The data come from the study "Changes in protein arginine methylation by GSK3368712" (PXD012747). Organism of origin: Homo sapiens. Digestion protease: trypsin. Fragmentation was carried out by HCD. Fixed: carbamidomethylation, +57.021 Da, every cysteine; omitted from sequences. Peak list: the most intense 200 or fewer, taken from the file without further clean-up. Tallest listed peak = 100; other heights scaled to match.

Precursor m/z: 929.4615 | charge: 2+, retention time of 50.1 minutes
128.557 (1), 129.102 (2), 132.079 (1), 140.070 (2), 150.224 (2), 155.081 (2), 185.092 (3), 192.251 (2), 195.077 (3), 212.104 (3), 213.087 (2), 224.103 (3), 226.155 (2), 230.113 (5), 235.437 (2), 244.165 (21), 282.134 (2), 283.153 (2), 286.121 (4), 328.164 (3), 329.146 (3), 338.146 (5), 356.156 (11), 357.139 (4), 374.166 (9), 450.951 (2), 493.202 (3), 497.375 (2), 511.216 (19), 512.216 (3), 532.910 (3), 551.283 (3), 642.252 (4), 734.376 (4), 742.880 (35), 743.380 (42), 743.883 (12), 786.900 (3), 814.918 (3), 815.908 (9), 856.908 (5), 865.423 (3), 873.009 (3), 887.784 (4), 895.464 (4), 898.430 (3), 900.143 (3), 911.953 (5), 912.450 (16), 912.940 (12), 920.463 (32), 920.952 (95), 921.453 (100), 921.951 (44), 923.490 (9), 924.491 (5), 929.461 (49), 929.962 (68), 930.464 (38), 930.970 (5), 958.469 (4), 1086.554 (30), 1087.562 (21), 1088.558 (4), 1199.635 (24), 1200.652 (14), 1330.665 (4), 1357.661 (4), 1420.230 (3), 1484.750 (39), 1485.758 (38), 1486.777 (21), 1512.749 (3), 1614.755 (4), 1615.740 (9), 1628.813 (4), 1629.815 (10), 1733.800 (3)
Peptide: QTGSPGMIYSTR(me2)YGSPK, probability 85% / something unlisted, probability 15%
Molecular formula: C81H128N22O26S; Calculated monoisotopic mass: 1856.9091 Da; Precursor mass error: -0.3 ppm; Bonds covered: 9 of 16; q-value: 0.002; Taxon: Homo sapiens; Observed mass: 1856.908 Da; Order not shown by the fragments: G3-S4, P5-G6, S10-R12, Y13-S15, P16-K17
What each peak is: 129.102 y1-H2O, 155.081 int(PG), 185.092 int(SP), 212.104 b2-H2O, 213.087 b2-NH3, 226.155 y2-H2O, 230.113 b2, 244.165 y2, 286.121 int(PGM), 356.156 b4-H2O, 357.139 b4-NH3, 374.166 b4, 511.216 b6-NH3, 512.216 b6-NH3 M+1, 551.283 y5, 642.252 b7-NH3, 734.376 y13-NH3^2, 742.880 y13^2, 743.380 y13^2 M+1, 743.883 y13^2 M+2, 814.918 y15^2, 856.908 y16-NH3^2, 865.423 y16^2, 920.463 prec-H2O^2, 920.952 prec-NH3^2, 921.453 prec-NH3^2 M+1, 921.951 prec-NH3^2 M+2, 923.490 y8, 924.491 y8 M+1, 929.461 prec^2, 929.962 prec^2 M+1, 930.464 prec^2 M+2, 930.970 prec^2 M+3, 1086.554 y9, 1087.562 y9 M+1, 1088.558 y9 M+2, 1199.635 y10, 1330.665 y11, 1484.750 y13, 1485.758 y13 M+1, 1614.755 b15, 1628.813 y15